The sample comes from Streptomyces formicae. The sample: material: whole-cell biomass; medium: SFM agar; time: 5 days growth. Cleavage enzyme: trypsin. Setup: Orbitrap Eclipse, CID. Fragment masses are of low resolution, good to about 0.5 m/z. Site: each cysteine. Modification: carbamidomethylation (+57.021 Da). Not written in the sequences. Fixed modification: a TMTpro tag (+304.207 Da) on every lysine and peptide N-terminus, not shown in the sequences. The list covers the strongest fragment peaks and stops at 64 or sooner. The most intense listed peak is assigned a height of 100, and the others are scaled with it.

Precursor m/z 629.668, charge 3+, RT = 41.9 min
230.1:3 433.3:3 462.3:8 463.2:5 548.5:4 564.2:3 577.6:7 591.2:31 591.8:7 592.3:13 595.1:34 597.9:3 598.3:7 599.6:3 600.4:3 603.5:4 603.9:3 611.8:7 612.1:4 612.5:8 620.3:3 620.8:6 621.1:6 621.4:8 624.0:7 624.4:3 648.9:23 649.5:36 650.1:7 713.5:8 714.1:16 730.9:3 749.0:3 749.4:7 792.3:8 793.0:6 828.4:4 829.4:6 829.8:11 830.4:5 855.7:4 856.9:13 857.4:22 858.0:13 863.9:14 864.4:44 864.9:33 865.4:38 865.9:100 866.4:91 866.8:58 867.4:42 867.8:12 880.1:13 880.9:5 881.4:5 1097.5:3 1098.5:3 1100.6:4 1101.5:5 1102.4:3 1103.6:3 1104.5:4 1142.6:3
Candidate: GAMGGAKDEASER, 90%
Modified residues: only the fixed ones | Formula: C65[13C]14H133N19[15N]4O27S | Calculated monoisotopic mass: 1885.9813 Da | Matched intensity: 13% | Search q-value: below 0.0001
Annotated peaks: 462.3 -> y4 | 591.2 -> y5 | 433.3 -> b2 | 564.2 -> b3 | 621.4 -> b4 | 749.4 -> b6 | 648.9 -> b8^2 | 713.5 -> b9^2 | 749.0 -> b10^2 | 857.4 -> b12^2